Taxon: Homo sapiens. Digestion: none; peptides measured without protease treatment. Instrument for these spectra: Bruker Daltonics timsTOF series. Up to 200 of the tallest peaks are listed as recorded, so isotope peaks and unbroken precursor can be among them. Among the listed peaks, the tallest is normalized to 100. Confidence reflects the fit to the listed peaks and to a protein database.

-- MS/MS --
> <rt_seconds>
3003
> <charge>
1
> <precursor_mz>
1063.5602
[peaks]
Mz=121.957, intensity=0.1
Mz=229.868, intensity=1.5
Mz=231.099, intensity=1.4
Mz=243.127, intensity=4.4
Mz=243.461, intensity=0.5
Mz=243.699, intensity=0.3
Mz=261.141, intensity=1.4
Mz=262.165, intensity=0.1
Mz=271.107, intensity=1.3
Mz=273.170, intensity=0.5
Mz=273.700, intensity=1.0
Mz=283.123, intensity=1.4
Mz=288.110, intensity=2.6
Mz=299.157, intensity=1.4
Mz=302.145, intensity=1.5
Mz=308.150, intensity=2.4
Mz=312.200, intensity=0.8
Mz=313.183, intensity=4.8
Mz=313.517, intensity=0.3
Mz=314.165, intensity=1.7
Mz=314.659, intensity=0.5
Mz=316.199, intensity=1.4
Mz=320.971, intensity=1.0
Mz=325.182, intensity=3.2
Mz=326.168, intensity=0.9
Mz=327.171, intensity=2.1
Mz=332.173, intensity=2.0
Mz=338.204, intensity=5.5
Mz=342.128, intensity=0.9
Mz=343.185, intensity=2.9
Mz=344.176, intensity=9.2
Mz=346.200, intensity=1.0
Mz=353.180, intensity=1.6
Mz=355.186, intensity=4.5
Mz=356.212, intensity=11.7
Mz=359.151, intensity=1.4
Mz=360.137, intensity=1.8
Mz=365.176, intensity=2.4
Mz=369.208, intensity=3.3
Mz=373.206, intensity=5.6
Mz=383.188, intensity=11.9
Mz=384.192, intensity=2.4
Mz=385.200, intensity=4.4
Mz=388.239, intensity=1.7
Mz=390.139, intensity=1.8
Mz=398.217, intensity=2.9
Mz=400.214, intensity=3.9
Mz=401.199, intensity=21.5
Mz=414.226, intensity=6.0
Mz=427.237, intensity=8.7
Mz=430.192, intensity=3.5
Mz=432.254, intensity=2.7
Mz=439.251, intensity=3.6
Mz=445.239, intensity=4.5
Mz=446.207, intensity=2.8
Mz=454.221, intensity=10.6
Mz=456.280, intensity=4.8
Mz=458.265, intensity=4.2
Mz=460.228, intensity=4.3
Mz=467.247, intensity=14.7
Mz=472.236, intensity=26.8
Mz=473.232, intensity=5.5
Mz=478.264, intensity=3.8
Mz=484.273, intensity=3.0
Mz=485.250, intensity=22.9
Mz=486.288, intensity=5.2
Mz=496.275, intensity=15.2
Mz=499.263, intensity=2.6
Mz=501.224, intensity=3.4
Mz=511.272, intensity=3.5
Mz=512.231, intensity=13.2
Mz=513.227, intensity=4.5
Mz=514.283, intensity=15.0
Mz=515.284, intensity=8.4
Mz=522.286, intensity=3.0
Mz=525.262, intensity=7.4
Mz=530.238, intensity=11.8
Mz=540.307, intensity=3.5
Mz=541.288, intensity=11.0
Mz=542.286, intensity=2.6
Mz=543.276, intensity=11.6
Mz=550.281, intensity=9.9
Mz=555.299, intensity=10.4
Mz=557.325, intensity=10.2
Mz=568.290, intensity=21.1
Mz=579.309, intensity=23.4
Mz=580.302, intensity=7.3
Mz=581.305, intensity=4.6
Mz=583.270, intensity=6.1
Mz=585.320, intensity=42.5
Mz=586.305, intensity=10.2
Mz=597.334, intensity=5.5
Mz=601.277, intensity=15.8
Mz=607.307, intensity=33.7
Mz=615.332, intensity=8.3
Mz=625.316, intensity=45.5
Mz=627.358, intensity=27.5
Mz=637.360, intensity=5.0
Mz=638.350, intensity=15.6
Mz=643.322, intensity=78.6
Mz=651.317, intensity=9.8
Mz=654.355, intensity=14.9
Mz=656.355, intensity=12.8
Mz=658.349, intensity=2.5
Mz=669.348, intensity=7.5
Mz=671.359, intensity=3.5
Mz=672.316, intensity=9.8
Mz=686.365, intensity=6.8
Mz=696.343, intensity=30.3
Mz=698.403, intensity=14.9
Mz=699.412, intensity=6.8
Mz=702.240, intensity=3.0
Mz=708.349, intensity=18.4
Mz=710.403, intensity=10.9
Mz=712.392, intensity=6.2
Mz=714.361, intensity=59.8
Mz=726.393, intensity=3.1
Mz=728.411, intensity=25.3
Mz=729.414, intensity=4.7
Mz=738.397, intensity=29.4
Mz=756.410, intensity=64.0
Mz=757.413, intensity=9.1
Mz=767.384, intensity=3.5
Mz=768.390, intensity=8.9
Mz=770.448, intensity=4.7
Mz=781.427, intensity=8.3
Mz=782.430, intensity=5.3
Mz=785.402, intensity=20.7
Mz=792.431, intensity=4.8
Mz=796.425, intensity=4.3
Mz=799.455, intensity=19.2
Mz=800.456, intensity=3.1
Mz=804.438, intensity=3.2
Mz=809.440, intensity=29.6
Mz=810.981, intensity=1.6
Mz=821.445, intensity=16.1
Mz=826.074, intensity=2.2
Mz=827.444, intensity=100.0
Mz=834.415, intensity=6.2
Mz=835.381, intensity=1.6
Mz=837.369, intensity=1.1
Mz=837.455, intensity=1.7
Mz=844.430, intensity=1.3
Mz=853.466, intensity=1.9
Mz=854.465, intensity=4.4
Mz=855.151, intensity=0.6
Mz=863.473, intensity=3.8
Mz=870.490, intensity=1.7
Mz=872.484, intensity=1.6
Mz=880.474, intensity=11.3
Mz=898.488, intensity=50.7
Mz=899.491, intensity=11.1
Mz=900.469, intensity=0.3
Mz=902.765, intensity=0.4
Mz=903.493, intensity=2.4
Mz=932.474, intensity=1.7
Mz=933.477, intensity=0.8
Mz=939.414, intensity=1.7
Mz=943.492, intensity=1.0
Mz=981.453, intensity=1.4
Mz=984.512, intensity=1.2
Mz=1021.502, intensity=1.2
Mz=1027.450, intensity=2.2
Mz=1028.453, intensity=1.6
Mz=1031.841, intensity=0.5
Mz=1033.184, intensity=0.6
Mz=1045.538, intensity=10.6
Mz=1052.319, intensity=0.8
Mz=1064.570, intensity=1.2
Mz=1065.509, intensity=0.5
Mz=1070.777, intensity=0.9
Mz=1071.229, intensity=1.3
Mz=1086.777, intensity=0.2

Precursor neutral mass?
With 1.00728 as the proton mass, (m/z − 1.00728) × 1 = 1062.553 Da.

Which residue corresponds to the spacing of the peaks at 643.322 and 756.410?
Peak-to-peak difference 113.088; matches leucine or isoleucine (L/I), residue mass 113.084.

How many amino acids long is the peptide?
10 amino acid residues.

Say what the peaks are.
y3 at 308.150, y5 at 478.264, y6 at 579.309, y7 at 708.349, y8 at 821.445, b2 at 243.127, b3 at 356.212, b4 at 485.250, b5 at 586.305, b6 at 643.322, b7 at 756.410, b8 at 827.444, b9 at 898.488, b5-18 at 568.290, b6-18 at 625.316, b7-18 at 738.397, b8-18 at 809.440, b9-18 at 880.474, a6 at 615.332, a7 at 728.411, a8 at 799.455, a9 at 870.490, precursor-18 at 1045.538, int. ET at 231.099, int. GLAA at 313.183, int. IET-18 at 326.168, int. IET at 344.176, int. IETG at 401.199, a7 iso1 at 729.414, b7 iso1 at 757.413, a8 iso1 at 800.456, b9 iso1 at 899.491

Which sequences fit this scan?
- EIIETGLAAF: 99%

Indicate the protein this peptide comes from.
Condensin-2 complex subunit D3 (NCAPD3, P42695), residues 45 to 54.

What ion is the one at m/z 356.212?
The identity of the m/z 356.212 peak is b3: the first 3 residues (EII), charge 1+.

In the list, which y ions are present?
y3, y5, y6, y7 and y8.

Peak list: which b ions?
b2, b3, b4, b5, b6, b7, b8 and b9.